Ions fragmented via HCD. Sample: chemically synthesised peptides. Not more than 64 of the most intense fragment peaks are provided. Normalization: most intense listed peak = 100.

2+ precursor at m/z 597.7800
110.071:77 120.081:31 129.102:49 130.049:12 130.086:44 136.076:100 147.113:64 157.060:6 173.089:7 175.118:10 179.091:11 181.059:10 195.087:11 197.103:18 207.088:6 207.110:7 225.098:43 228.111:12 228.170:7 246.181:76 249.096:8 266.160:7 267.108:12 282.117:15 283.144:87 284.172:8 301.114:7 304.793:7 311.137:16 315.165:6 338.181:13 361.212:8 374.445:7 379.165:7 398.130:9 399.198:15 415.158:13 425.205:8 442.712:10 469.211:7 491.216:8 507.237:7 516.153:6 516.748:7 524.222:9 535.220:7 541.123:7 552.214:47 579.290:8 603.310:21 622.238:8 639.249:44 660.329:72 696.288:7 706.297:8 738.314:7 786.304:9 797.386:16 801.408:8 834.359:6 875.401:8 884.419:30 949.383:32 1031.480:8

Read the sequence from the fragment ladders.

The precursor at m/z 597.7800, charge 2+, has a neutral mass of 1193.545 Da.

y ladder (C-terminus first), start = water + proton (19.018):
y1 147.113: +128.095 = K
y2 246.181: +99.068 = V
y3 361.212: +115.031 = D
y? 603.310: +242.098 = a gap that may be N + Q (this step gives no order)
y? 660.329: +57.019 = G
y? 797.386: +137.057 = H
y? 884.419: +87.033 = S
y? 1031.480: +147.061 = F
From the last y ion to the intact peptide (MH+): 163.07 = Y

b-ion series, N-terminus onward, starting at 1.007 (a proton):
b2 311.137: +310.130 = a gap that may be F + Y (this step gives no order)
b4 535.220: +224.083 = a gap that may be H + S (this step gives no order)
b? 706.297: +171.077 = a gap that may be G + N (this step gives no order)
b? 834.359: +128.062 = Q
b? 949.383: +115.024 = D
From the last b ion up to MH+ less water: 227.16 = a gap that may be K + V (this step gives no order)

Given the precursor mass, the b ion at 706.297 and the y ion at 603.310 break bonds that are 114.05 apart: tentatively N, or G + G

From these steps alone: YFSHG<gap 114.05>QDVK.

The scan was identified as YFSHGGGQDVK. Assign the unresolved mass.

GG accounts for the 114.05 gap (calc. 114.043).
Its calculated mass is 1193.547 Da, and the precursor gives 1193.545.

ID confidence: confident, 99%
Assignments: 110.071 Imm-H; 120.081 Imm-F; 129.102 y1-H2O; 130.086 y1-NH3; 136.076 Imm-Y; 147.113 y1; 195.087 HG internal; 197.103 SH-CO internal; 207.088 SH-H2O internal; 225.098 SH internal; 228.170 y2-H2O; 246.181 y2; 282.117 SHG internal; 283.144 a2; 301.114 GQD internal; 311.137 b2; 361.212 y3; 399.198 y8^2; 442.712 y9^2; 507.237 y10-H2O^2; 535.220 b4; 603.310 y6; 660.329 y7; 706.297 b7; 797.386 y8; 834.359 b8; 884.419 y9; 949.383 b9; 1031.480 y10